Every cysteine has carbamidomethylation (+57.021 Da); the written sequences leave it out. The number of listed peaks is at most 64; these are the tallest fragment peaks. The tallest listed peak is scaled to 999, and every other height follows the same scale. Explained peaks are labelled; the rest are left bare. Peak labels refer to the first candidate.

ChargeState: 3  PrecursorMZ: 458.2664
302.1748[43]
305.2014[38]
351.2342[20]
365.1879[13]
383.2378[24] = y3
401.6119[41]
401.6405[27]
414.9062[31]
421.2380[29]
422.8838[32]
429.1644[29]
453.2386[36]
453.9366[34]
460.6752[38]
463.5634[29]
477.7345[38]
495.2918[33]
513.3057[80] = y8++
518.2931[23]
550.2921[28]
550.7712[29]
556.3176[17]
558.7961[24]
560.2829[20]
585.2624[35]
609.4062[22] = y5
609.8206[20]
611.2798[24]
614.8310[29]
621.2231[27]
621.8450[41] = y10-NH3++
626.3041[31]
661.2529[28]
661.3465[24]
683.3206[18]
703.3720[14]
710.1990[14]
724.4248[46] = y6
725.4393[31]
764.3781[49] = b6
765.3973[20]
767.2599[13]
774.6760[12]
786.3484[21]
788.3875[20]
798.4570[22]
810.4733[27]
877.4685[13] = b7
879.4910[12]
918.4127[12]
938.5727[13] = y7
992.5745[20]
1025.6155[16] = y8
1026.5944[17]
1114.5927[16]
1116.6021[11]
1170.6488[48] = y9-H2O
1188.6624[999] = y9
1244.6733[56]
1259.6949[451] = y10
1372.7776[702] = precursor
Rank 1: LAYSK(+86.04)DLIVHK - fairly confident
Molecular formula: C64H105N15O18; Calculated monoisotopic mass: 1371.7762 Da; Mass error: +0.9 ppm; Share of listed intensity explained: 67%; Taxon: Mus musculus; Measured neutral mass: 1371.777 Da; Residues the ladder does not order: V9-K11

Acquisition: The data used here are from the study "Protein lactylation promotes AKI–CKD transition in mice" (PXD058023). Derived from Mus musculus. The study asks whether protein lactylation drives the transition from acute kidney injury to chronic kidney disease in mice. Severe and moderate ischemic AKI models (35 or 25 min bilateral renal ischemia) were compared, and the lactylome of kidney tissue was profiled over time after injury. Sample details: material: kidney. Peptides were produced with trypsin as the protease. Instrument of acquisition: timsTOF Pro. Processing: isotope clusters collapsed and converted to charge 1; other peaks left as measured.